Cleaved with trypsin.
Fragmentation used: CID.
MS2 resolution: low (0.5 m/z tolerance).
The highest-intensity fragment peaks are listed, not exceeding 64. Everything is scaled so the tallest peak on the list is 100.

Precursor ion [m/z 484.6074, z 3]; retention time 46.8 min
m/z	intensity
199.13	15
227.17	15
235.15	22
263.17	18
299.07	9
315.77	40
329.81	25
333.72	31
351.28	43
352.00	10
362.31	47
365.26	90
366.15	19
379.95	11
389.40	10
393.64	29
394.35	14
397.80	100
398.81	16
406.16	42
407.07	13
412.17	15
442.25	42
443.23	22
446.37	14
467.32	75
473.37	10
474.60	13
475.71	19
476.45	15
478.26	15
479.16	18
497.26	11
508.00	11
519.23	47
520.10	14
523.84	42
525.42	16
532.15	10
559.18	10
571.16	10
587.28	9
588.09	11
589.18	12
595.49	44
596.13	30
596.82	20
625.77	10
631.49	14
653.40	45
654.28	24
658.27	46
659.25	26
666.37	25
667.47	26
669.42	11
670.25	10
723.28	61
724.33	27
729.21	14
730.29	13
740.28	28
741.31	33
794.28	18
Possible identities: {"YVKPAVAGFLMQK": 0.99}
Modifications: none | Formula: C69H110N16O16S | Precursor mass error: -0.2 ppm | Explained intensity: 55% | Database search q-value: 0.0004 | Order not fixed by the main ion series: Y1-V2, K3-A5
Matched peaks: y7²⁺ = 397.80 | b7²⁺ = 365.26 | b9²⁺ = 467.32 | y6 = 723.28 | y4 = 519.23 | y6²⁺ = 362.31 | b6 = 658.27 | b12²⁺ = 653.40 | y11²⁺ = 595.49 | b10²⁺ = 523.84 | y3 = 406.16 | y5²⁺ = 333.72 | b8²⁺ = 393.64 | y6 M+1 = 724.33 | b6 M+1 = 659.25 | y5 = 666.37 | b6²⁺ = 329.81 | b2 = 263.17 | y7 = 794.28 | y4 M+1 = 520.10 | y3 M+1 = 407.07 | b11²⁺ = 589.18 | b5 = 559.18